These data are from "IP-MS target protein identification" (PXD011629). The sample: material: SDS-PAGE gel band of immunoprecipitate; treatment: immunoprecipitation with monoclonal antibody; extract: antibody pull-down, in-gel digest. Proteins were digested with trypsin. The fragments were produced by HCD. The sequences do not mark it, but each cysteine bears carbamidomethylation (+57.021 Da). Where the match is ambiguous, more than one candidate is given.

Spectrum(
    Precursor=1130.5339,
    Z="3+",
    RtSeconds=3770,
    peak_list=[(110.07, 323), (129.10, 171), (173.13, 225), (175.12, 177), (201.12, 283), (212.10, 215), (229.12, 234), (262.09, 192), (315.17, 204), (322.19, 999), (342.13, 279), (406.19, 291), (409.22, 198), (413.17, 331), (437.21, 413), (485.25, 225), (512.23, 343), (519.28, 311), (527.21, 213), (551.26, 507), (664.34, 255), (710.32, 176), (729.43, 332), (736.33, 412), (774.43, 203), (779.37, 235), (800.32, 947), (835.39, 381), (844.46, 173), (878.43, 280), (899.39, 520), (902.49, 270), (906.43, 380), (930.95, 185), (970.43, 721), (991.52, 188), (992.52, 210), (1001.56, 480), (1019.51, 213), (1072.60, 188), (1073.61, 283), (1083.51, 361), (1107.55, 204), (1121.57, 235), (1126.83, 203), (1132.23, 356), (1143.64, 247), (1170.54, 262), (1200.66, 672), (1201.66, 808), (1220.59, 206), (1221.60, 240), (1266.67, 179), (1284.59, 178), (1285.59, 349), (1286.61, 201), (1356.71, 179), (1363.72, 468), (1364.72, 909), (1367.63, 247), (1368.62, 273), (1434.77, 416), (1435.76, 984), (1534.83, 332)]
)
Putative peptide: KKMDLIDLEDETIDAEVM[Oxidation]NSLAVTM[Oxidation]DDFR
Match confidence: 0.90
PTMs: oxidation on M18 and oxidation on M25 | Formula: C142H233N35O54S3 | Calculated monoisotopic mass: 3388.5724 Da | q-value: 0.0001 | Residues whose order the peaks leave open: M3-I6, L8-M18, T24-D26
Peak annotations:
- 129.10: b2++
- 175.12: y1
- 315.17: internal NSL
- 322.19: y2
- 437.21: y3
- 485.25: b4-H2O
- 729.43: b6
- 736.33: y6-CH4SO
- 800.32: y6
- 835.39: y7-CH4SO
- 844.46: b7
- 899.39: y7
- 906.43: y8-CH4SO
- 970.43: y8
- 1019.51: y9-CH4SO
- 1083.51: y9
- 1170.54: y10
- 1220.59: y11-CH4SO
- 1221.60: y11-CH4SO isotope
- 1284.59: y11
- 1367.63: y12-CH4SO
- 1368.62: y12-CH4SO isotope